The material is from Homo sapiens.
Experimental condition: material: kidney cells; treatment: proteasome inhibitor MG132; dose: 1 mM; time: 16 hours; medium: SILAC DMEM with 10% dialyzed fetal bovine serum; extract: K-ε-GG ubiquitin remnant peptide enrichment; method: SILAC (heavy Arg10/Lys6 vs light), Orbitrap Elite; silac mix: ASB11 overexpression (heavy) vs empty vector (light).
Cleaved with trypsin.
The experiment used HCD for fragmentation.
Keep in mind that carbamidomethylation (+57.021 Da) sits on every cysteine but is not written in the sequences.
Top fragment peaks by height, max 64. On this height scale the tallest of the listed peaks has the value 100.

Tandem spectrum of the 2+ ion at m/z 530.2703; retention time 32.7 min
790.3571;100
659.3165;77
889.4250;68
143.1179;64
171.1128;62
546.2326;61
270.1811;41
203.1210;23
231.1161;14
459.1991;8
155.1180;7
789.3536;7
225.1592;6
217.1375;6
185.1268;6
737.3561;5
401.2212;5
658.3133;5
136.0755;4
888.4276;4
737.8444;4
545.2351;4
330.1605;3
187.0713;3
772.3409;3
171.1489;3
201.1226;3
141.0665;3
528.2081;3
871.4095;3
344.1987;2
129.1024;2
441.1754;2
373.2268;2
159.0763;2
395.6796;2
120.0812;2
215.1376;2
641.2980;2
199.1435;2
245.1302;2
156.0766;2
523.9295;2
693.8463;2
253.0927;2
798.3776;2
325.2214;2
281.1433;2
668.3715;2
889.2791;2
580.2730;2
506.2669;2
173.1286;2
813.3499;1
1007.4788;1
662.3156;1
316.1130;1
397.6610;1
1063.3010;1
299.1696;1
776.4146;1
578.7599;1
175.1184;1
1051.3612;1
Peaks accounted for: y1 +R(+10) = 185.13, y2 +N = 299.17, y3 +C = 459.20, y4 +S = 546.23, y5 +I = 659.32, y5^2 = 330.16, y6 +M = 790.36, y6^2 = 395.68, y7 +V = 889.43, b2 +AV = 171.11, b3 +V = 270.18, b4 +M = 401.22, y6-H2O = 772.34, y7-H2O = 871.41, a2 = 143.12, a4 = 373.23, internal VV-CO = 171.15, internal IS-CO = 173.13, internal VV = 199.14, internal IS = 201.12, internal VM-CO = 203.12, internal MI-CO = 217.14, internal VM = 231.12, internal MI = 245.13, internal VMI = 344.20
Sequence: AVVMISCNR(+10)
Assignment confidence: near certain
Matched intensity: 85%; Protein's organism: Homo sapiens; Measured neutral mass: 1058.526 Da